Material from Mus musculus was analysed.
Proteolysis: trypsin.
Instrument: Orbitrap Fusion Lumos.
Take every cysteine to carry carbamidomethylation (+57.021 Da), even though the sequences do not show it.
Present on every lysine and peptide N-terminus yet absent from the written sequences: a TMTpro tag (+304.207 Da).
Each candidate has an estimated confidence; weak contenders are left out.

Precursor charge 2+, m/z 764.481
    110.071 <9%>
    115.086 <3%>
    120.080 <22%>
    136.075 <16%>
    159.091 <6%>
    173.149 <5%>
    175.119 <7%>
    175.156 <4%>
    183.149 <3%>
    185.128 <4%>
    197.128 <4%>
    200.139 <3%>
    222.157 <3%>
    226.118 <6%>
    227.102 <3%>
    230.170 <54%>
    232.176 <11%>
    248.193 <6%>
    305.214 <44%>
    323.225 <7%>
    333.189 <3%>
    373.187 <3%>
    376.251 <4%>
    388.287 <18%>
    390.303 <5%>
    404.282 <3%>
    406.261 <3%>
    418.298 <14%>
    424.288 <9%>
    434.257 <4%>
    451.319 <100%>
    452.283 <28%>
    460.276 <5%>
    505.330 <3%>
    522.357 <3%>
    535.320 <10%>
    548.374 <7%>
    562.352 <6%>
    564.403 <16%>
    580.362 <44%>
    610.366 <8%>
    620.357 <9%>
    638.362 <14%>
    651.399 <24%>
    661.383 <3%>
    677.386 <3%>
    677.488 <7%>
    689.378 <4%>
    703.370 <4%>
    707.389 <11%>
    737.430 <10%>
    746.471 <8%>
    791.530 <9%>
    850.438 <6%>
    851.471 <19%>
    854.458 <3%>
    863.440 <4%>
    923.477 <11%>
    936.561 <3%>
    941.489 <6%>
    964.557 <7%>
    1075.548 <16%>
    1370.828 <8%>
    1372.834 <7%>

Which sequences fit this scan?
  FWVNILK 0.99

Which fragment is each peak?
451.32: y1
305.21: cleaved tag
452.28: b1
120.08: Imm-F
851.47: b4
564.40: y2
638.36: b2
737.43: b3
620.36: b2-H2O
424.29: a1
791.53: y4
610.37: a2
964.56: b5
677.49: y3
159.09: Imm-W
936.56: a5

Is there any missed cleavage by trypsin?
None present.

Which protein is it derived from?
Plexin-B2 (Plxnb2, B2RXS4), residues 1692 to 1698 (other genes whose proteins hold it: 3).

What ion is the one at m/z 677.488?
That's y3 at m/z 677.488, in other words the last 3 residues (ILK), charge 1+.

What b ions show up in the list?
b1, b2, b3, b4 and b5.